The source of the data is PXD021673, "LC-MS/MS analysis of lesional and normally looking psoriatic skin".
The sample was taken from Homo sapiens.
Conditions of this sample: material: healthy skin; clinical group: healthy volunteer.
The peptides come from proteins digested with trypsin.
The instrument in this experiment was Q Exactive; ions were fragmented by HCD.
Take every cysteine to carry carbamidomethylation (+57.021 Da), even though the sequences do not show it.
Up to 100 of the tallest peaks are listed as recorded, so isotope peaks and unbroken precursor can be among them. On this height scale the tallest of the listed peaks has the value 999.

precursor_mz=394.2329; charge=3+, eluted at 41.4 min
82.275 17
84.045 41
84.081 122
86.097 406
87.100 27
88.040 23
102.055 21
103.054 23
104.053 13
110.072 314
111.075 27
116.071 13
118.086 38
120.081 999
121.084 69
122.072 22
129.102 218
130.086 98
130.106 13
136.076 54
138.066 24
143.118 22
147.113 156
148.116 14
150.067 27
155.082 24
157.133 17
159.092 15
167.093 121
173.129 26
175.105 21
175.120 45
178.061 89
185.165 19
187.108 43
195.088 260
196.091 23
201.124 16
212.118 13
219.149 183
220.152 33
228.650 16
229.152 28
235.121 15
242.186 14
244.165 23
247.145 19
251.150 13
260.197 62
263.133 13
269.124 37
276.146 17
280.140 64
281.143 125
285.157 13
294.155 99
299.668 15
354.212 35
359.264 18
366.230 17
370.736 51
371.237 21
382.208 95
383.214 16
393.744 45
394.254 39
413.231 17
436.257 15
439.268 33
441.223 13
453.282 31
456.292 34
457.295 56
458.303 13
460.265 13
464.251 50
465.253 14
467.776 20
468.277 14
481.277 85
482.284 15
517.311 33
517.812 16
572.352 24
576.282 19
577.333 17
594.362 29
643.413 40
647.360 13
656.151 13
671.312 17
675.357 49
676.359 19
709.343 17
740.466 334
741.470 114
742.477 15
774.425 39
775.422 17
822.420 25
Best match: FVGHPGNLVIK [99%]
Calculated mass: 1179.6764 Da
Mass error: +0.4 ppm
Share of listed intensity explained: 74%
Bond coverage: 9 of 10
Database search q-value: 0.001
Organism: Homo sapiens
Observed mass: 1179.677 Da
Order not shown by the fragments: G6-N7
Annotated peaks: 84.081 immonium K-NH3, 86.097 immonium L/I, 87.100 immonium L/I 13C, 110.072 immonium H, 111.075 immonium H 13C, 120.081 immonium F, 121.084 immonium F 13C, 129.102 y1-H2O, 130.086 y1-NH3, 130.106 y1-H2O 13C, 147.113 y1, 148.116 y1 13C, 155.082 int PG, 167.093 int GH-CO, 195.088 int GH, 196.091 int GH 13C, 219.149 a2, 220.152 a2 13C, 235.121 int HP, 242.186 y2-H2O, 247.145 b2, 260.197 y2, 269.124 int PGN, 285.157 int GNL, 294.155 int VGH, 359.264 y3, 370.736 y7 2+, 371.237 y7 2+ 13C, 382.208 int PGNL, 383.214 int PGNL 13C, 413.231 a4, 439.268 y8 2+, 441.223 b4, 467.776 y9 2+, 468.277 y9 2+ 13C, 481.277 int PGNLV, 482.284 int PGNLV 13C, 517.311 y10 2+, 517.812 y10 2+ 13C, 594.362 int PGNLVI, 643.413 y6, 709.343 b7, 740.466 y7, 741.470 y7 13C, 742.477 y7 13C2, 822.420 b8